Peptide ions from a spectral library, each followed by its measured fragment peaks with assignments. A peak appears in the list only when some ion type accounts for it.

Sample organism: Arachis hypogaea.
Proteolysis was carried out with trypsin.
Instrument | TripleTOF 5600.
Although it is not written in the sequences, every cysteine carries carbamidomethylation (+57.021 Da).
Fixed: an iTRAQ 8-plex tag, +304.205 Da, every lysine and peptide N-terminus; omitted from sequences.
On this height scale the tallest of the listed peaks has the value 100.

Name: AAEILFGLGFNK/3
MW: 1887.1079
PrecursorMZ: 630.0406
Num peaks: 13
376.251 38 b1
419.294 6 a2
447.286 15 b2
451.325 15 y1
548.326 12 a3
565.353 19 y2
576.326 100 b3
712.429 8 y3
769.446 14 y4
774.497 8 a5
802.494 45 b5
939.575 8 y6
1006.590 14 b7
Match probability: 0.99

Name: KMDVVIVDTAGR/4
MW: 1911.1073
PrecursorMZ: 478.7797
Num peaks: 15
158.093 10 y1-NH3
175.117 15 y1
215.115 8 y2-NH3
232.142 7 y2
303.180 9 y3
369.263 7 b1++
404.231 22 y4
519.250 29 y5
591.356 29 b5++
600.304 6 y6-H2O
618.323 18 y6
731.400 16 y7
868.551 9 b2
983.572 100 b3
1082.633 24 b4
Match probability: 0.99

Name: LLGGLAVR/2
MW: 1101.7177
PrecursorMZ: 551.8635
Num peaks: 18
158.092 3 y1-NH3
175.117 18 y1
257.161 3 y2-NH3
299.174 5 internal GGLA
305.212 9 cleaved tag
328.196 3 y3-NH3
341.218 3 internal LGGL
390.309 3 a1
418.299 17 b1
515.332 3 y5
531.386 4 b2
572.351 19 y6
645.430 6 b4
685.428 16 y7
758.506 7 b5
829.546 4 b6
928.607 3 b7
1102.719 100 prec
Match probability: 0.99